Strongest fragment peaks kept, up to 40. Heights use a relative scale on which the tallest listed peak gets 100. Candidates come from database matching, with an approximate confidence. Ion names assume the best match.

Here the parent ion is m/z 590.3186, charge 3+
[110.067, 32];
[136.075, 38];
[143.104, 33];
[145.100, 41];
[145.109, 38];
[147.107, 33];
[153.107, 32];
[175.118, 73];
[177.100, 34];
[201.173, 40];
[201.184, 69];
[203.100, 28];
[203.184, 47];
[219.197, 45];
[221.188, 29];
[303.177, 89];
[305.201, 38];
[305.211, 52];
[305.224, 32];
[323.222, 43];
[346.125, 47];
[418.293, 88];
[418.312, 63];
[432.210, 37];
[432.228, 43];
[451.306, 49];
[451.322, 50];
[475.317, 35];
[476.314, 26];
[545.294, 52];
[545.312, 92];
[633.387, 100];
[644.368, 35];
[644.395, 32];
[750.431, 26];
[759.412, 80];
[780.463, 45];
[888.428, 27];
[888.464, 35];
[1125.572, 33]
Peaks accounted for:
| m/z | ion |
|---|---|
| 175.118 | y1+ |
| 303.177 | y2+ |
| 432.228 | y3+ |
| 545.312 | y4+ |
| 644.368 | y5+ |
| 759.412 | y6+ |
| 888.428 | y7+ |
| 418.293 | b1+ |
| 475.317 | b2+ |
| 633.387 | b4+ |
| 780.463 | b5+ |
| 1125.572 | b8+ |
| 346.125 | TED internal |
| 305.211 | intact tag |
Plausible peptides: {"(itraq8)-IGTGFTEDVLEQR": 0.99}
Chemical formula: C70[13C]7H125N20[15N]O26 | Theoretical neutral mass: 1767.9310 Da | Backbone bonds with an ion: 11 of 12 | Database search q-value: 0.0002 | Neutral mass: 1767.934 Da

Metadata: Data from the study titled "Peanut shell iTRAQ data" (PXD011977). Taxon: Arachis hypogaea. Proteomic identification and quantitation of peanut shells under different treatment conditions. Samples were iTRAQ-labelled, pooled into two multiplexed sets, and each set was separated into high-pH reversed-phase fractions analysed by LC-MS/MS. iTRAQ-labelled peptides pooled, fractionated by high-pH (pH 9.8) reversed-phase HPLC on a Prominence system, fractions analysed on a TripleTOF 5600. Experimental condition: run type: fraction series; material: shell; extract: high-pH reversed-phase peptide fraction; itraq channels: mixed treatment conditions. Digestion: trypsin. Data were collected on TripleTOF 5600.